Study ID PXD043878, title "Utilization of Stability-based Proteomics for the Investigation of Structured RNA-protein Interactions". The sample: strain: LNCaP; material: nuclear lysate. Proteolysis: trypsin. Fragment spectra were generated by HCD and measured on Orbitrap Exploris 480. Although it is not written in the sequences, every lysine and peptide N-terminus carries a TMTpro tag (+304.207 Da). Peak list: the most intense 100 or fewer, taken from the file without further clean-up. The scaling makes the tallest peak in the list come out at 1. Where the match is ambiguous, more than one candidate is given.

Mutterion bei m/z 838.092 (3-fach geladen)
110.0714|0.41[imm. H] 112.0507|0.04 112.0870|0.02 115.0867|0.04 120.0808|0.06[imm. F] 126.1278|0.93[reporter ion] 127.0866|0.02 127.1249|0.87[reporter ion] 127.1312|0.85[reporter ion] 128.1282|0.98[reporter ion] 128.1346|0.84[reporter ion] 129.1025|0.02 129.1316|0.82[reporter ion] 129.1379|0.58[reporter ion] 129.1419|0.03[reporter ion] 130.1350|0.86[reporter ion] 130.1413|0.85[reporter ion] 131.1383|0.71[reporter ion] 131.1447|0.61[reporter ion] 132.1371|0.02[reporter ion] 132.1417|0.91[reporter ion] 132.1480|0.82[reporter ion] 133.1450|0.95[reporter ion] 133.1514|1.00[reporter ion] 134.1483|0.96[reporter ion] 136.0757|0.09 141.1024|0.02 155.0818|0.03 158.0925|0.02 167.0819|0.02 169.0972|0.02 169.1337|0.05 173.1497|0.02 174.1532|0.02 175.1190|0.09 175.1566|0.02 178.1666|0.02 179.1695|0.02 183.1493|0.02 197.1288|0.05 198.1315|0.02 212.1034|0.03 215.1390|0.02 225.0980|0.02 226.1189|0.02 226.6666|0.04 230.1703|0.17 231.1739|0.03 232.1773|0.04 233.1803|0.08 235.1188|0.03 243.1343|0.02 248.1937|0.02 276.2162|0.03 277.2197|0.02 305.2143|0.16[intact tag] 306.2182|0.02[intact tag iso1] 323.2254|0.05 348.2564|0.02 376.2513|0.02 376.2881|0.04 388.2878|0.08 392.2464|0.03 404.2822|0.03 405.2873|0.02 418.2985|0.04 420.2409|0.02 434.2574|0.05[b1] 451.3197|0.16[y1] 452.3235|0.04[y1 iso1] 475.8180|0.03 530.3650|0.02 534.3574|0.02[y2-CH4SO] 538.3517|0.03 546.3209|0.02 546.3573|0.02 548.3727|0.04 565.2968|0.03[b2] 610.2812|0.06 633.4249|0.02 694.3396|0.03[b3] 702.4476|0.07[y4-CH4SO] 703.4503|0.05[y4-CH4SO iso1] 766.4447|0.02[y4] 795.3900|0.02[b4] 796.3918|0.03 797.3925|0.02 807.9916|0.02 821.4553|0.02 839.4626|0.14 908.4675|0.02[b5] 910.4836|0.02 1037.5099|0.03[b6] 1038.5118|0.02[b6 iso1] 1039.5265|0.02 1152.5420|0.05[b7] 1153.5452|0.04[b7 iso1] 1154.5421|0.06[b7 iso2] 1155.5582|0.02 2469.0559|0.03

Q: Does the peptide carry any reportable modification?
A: Yes, modified as follows: oxidation on M15.

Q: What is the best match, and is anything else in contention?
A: EMETLEDHPVFNPAM[+15.9949]K
Certainty: 99%

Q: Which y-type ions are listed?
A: y1 and y4.

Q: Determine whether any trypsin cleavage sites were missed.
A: Zero missed sites.

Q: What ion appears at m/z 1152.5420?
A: The peak at m/z 1152.5420 comes from b7, that is, the first 7 residues (EMETLED), charge 1+.

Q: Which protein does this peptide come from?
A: ATP-dependent RNA helicase DHX29 (DHX29, Q7Z478), residues 303 to 318.